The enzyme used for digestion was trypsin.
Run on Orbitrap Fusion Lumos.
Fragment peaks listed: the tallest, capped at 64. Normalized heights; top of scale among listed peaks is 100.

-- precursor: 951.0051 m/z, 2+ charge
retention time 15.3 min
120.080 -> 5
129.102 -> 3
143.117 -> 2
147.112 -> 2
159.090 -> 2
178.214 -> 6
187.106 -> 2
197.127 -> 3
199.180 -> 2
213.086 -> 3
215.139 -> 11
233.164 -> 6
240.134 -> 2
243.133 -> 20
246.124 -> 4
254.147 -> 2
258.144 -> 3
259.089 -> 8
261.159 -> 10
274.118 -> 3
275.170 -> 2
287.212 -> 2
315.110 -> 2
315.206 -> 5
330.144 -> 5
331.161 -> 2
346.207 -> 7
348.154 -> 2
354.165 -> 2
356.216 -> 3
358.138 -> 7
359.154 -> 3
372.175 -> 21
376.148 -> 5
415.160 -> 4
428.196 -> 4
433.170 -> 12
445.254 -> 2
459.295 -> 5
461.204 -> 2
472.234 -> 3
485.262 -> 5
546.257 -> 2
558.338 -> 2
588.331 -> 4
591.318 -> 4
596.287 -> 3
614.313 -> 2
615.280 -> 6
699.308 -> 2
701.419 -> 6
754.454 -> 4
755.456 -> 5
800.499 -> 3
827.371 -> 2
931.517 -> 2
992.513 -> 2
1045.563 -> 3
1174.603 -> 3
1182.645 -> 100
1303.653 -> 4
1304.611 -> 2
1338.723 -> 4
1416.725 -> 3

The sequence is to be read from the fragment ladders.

A neutral mass of 1899.996 Da follows from the precursor at m/z 951.0051 with charge 2+.

y series (read from the C-terminus; start 19.018, water plus a proton):
y1 147.112: +128.094 = K
y2 275.170: +128.058 = Q
y3 346.207: +71.037 = A
y4 459.295: +113.088 = L/I
y5 588.331: +129.036 = E
y6 701.419: +113.088 = L/I
y7 800.499: +99.080 = V
y9 1045.563: +245.064 = possibly M + N (order not shown)
y10 1174.603: +129.040 = E
y11 1303.653: +129.050 = E
y12 1416.725: +113.072 = L/I
Intact peptide (MH+) less the final y ion: 484.28 = a gap of unknown composition

From the N-terminus, the b series, with one proton (1.007) as its origin:
b2 243.133: +242.126 = possibly E + L/I, or K + N (order not shown)
b3 372.175: +129.042 = E
b4 485.262: +113.087 = L/I

Result: {242.126}ELLEE{245.064}VLELAQK, incomplete where a mass is shown. Any L could be I.

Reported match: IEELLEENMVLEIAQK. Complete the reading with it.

The gap of 242.126 is IE, calculated 242.127.
The gap of 245.064 is NM, calculated 245.083.
The whole peptide comes to 1899.986 Da, against 1899.996 measured.

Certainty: 0.99
Marked peaks: 129.102: y1-H2O; 147.112: y1; 215.139: a2; 243.133: b2; 258.144: y2-NH3; 275.170: y2; 346.207: y3; 354.165: b3-H2O; 356.216: int ELL; 372.175: b3; 459.295: y4; 485.262: b4; 588.331: y5; 701.419: y6; 800.499: y7; 931.517: y8; 1045.563: y9; 1174.603: y10; 1303.653: y11; 1416.725: y12